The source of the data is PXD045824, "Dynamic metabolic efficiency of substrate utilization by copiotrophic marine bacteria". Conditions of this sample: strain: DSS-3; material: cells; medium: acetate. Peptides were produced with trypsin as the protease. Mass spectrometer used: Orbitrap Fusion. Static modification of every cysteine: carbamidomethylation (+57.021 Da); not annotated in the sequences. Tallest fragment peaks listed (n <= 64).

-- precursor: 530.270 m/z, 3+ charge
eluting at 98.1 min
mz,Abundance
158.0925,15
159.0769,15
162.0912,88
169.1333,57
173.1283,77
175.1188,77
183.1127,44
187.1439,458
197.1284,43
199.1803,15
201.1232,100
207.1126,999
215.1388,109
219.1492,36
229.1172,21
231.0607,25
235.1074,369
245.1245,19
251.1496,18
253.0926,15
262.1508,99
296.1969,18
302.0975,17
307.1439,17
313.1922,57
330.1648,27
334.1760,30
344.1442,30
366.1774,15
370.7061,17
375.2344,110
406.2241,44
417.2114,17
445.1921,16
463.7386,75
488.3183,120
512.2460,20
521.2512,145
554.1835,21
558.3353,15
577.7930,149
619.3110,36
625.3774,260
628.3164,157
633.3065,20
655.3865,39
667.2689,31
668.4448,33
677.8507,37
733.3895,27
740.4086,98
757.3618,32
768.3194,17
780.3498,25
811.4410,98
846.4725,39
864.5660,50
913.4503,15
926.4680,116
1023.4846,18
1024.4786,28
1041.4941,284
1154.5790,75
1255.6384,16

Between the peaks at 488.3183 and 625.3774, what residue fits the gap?
Gap: 137.0591 | Match: histidine (H) | Residue mass: 137.0589

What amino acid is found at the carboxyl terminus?
Arginine, symbol R.

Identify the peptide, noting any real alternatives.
{"SFVTLDDADHLISR": "99%"}

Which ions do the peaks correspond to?
158.09 y1-NH3, 173.13 internal VT-CO, 175.12 y1, 183.11 internal VT-H2O, 187.14 internal TL-CO, 197.13 internal TL-H2O, 201.12 internal VT, 207.11 a2, 215.14 internal TL, 229.12 internal LD, 231.06 internal DD, 235.11 b2, 245.12 y2-NH3, 251.15 internal HL, 253.09 internal DH, 262.15 y2, 302.10 internal DDA, 313.19 y5²⁺, 330.16 internal TLD, 334.18 b3, 344.14 internal LDD, 366.18 internal DHL, 370.71 y6²⁺, 375.23 y3, 406.22 y7²⁺, 417.21 b4-H2O, 445.19 internal TLDD, 463.74 y8²⁺, 488.32 y4, 512.25 y9-H2O²⁺, 521.25 y9²⁺, 577.79 y10²⁺, 619.31 y11-H2O²⁺, 625.38 y5, 628.32 y11²⁺, 677.85 y12²⁺, 740.41 y6, 811.44 y7, 926.47 y8, 1023.48 y9-H2O, 1041.49 y9, 1154.58 y10

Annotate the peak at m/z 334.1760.
Ion: b3. m/z: 334.1760. Corresponds to the first 3 residues (SFV), charge 1+.

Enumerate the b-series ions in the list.
b2 and b3.

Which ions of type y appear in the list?
y1, y2, y3, y4, y5, y6, y7, y8, y9, y10, y11 and y12.

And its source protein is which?
OsmC-like family protein (SPO2301, Q5LR31, Ruegeria pomeroyi), residues 219 to 232.